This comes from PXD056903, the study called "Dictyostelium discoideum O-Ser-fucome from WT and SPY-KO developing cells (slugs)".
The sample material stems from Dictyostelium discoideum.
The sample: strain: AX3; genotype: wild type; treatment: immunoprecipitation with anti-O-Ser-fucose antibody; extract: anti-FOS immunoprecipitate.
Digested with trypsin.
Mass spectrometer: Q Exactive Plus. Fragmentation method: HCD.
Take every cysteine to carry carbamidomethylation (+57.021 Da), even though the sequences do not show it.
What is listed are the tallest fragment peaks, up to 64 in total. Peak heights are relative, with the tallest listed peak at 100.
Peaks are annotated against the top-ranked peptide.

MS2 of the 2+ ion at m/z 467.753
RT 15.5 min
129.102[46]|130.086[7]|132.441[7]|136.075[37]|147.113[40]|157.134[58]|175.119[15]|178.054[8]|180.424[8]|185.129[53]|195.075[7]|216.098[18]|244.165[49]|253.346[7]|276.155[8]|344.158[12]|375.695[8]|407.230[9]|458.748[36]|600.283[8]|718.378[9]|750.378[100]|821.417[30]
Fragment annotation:
mz,ion
147.113,y1 +K
244.165,y2 +P
407.230,y3 +Y
750.378,y6 +SQQ
375.695,y6++
821.417,y7 +A
185.129,b2 +LA
129.102,y1-H2O
130.086,y1-NH3
157.134,a2
458.748,prec-H2O++
216.098,SQ internal
344.158,SQQ internal
136.075,imm. Y
Top candidate: LASQQYPK [98%]
Mods: none; Formula: C42H67N11O13; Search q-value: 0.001; Protein's organism: Dictyostelium discoideum